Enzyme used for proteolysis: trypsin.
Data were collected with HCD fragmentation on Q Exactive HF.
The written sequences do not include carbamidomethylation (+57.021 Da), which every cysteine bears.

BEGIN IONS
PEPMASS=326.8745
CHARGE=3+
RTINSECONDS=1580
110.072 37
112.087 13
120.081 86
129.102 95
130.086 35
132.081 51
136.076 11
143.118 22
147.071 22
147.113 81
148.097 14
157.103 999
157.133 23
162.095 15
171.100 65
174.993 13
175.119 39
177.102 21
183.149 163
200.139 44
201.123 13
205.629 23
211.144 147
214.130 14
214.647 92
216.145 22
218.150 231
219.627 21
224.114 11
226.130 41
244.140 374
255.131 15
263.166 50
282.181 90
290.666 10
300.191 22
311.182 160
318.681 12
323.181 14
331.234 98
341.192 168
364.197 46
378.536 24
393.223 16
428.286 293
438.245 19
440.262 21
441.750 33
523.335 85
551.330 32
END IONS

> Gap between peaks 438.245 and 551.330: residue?
Peak-to-peak difference 113.085; matches leucine or isoleucine (L/I), residue mass 113.084.

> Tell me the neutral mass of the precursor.
977.602 Da [(m/z − 1.00728) × 3].

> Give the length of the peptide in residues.
Peptide length = 9 residues.

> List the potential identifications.
RSPPIPLAK, 99%

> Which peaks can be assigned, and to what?
112.087 → immonium R-NH3
129.102 → y1-H2O
130.086 → y1-NH3
147.113 → y1
162.095 → b3-H2O++
171.100 → b3++
200.139 → y2-H2O
201.123 → y2-NH3
214.647 → y4++
216.145 → a2
218.150 → y2
219.627 → b4++
226.130 → b2-H2O
244.140 → b2
282.181 → internal PLA
323.181 → b3-H2O
331.234 → y3
341.192 → b3
428.286 → y4
438.245 → b4
523.335 → a5
551.330 → b5